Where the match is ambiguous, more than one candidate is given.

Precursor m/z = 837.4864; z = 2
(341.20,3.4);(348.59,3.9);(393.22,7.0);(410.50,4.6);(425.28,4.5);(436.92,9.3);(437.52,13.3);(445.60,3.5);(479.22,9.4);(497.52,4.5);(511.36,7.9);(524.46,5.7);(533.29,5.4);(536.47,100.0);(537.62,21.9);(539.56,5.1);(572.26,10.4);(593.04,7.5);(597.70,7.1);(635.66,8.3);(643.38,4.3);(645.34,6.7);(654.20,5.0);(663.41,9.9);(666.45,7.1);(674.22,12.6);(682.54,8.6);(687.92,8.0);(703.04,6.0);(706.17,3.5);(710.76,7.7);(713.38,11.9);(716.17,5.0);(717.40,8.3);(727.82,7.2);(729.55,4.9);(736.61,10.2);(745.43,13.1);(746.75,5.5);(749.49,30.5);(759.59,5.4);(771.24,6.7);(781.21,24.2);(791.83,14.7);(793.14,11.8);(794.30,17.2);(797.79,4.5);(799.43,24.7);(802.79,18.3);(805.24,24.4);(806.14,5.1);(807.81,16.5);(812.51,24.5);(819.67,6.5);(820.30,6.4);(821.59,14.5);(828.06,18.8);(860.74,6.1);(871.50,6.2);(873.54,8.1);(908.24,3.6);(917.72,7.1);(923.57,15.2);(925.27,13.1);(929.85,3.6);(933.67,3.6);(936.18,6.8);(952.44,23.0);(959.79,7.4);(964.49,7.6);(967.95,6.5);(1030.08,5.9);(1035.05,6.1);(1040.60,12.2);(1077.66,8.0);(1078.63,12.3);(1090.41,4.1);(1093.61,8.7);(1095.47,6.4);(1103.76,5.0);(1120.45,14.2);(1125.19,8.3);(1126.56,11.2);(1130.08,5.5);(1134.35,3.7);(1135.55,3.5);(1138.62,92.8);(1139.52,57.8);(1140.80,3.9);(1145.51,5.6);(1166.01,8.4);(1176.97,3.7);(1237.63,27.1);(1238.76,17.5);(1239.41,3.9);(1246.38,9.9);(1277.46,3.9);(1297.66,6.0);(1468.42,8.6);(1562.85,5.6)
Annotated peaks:
ion	m/z
y5	536.47
b12	1138.62
b12 isotope	1139.52
y8	749.49
b13	1237.63
y16^2+	781.21
y5 isotope	537.62
b13 isotope	1238.76
b16^2+	793.14
b15^2+	736.61
a7	682.54
y11	1077.66
Candidate: LLGDVVISQGGVVPHIA
Certainty: confident, 99%
Other contenders: none found
Formula: C76H128N20O22
Error: +4.2 ppm
Explained intensity: 36%
Cleavages seen: 7 of 16
From protein: Histone H2A (M408DRAFT_81221, A0A0C3ANY6)
Position in protein: 112-128
Measured neutral mass: 1672.958 Da
Peptide ends: one end was not made by the enzyme
Order not fixed by the main ion series: L2-V6, I7-Q9, G10-V12, P14-H15

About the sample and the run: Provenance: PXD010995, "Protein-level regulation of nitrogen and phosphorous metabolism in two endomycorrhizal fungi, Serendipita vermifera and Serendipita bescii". In terms of species, the sample is from Serendipita vermifera MAFF 305830. The sample: method: 2D LC-MS/MS, LTQ Orbitrap. Enzyme used for proteolysis: trypsin. MS2 resolution: low (0.5 m/z tolerance).